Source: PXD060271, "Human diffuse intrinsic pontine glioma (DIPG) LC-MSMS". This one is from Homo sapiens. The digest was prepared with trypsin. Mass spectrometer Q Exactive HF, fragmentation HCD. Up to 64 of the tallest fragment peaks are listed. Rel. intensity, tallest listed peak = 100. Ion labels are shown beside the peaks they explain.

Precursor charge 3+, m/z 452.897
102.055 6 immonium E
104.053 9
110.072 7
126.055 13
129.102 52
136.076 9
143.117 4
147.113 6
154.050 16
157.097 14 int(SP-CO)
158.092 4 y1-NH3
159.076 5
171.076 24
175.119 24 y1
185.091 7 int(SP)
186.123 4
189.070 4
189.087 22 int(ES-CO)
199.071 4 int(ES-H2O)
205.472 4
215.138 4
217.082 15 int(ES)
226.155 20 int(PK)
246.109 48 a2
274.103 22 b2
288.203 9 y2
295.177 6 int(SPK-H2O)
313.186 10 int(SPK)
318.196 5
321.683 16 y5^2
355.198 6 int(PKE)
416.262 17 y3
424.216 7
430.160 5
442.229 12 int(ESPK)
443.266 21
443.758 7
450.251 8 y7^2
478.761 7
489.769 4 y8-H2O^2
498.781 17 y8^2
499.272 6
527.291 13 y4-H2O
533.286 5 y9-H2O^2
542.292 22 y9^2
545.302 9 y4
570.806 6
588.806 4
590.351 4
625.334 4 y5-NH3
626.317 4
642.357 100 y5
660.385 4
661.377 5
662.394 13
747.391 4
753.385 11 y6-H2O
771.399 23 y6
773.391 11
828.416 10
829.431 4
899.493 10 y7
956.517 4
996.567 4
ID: (cam)-SESPKEPEQLR (low, 50%) / SE(cam)SPKEPEQLR (very low, 15%) / SESPK(cam)EPEQLR (very low, 5%)
These differ only in where the modification sits.
Precursor neutral mass: 1355.669 Da